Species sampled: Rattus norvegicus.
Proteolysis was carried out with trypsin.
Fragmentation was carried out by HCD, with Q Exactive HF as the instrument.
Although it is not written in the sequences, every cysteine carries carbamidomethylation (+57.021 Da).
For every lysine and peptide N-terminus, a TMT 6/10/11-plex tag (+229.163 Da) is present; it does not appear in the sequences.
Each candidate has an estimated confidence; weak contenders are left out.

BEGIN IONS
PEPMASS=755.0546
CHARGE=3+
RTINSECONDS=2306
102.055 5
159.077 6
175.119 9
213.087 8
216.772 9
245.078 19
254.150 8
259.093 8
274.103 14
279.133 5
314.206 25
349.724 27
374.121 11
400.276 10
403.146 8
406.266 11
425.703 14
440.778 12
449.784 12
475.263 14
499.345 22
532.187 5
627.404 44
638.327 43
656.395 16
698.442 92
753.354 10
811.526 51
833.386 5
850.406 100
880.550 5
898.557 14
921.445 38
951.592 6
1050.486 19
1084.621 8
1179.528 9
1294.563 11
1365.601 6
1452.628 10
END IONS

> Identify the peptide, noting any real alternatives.
VAVQAISADEEAPDYGSGVR (0.99)

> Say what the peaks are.
  102.06 imm E
  159.08 internal SA
  175.12 y1
  213.09 internal PD
  245.08 internal DE
  259.09 internal EE
  274.10 internal SAD
  374.12 internal DEE
  400.28 b2
  403.15 internal SADE
  425.70 y8++
  475.26 y5
  499.35 b3
  627.40 b4
  638.33 y6
  698.44 b5
  753.35 y7
  811.53 b6
  833.39 y8-NH3
  850.41 y8
  880.55 b7-H2O
  898.56 b7
  921.45 y9
  951.59 b8-H2O
  1050.49 y10
  1084.62 b9
  1179.53 y11
  1294.56 y12
  1365.60 y13
  1452.63 y14

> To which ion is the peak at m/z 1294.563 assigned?
The ion y12 gives the peak at m/z 1294.563; it corresponds to the last 12 residues (DEEAPDYGSGVR), charge 1+.